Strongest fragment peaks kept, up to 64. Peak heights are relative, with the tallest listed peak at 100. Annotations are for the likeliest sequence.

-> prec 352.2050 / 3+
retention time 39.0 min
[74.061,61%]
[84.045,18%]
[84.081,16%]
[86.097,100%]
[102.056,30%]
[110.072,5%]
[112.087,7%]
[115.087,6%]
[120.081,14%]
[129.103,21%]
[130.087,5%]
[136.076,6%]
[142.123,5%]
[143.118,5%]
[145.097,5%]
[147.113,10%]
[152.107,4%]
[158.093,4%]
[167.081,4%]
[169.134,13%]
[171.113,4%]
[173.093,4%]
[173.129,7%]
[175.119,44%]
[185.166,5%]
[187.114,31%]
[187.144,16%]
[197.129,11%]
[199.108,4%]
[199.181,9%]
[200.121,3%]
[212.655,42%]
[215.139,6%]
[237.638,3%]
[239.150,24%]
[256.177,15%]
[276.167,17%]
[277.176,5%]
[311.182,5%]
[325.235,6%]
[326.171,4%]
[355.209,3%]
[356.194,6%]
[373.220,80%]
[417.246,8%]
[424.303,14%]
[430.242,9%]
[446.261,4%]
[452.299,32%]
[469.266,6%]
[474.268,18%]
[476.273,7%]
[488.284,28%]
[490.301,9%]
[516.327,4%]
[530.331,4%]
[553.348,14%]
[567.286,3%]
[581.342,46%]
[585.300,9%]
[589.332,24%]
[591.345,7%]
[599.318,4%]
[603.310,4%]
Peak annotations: 175.119 y1 +R | 276.167 y2 +T | 373.220 y3 +P | 187.114 y3 2+ | 474.268 y4 +T | 237.638 y4 2+ | 603.310 y5 +E | 256.177 b2 +VR | 452.299 b4 +PV | 581.342 b5 +E | 158.093 y1-NH3 | 355.209 y3-H2O | 356.194 y3-NH3 | 585.300 y5-H2O | 469.266 y8-H2O 2+ | 239.150 b2-NH3 | 325.235 a3 | 424.303 a4 | 553.348 a5 | 326.171 int(PVE) | 74.061 T immonium | 84.045 E-H2O immonium | 102.056 E immonium | 112.087 R-NH3 immonium
Candidate: VRPVETPTR (confidence 0.99)
Modifications: none; Formula: C45H79N15O14; Theoretical neutral mass: 1053.5931 Da; Error: +0.1 ppm; Share of listed intensity explained: 52%; Backbone bonds with an ion: 6 of 8; From protein: Beta-glucuronidase (gus, Q93VY4); Location: 2-10; Organism: Arabidopsis thaliana; Order taken from the database: V1-R2, P3-V4

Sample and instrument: This sample is of Arabidopsis thaliana origin. Sample details: material: seedlings, GFP immunoprecipitate. Proteolysis: trypsin. MS used: Q Exactive Plus.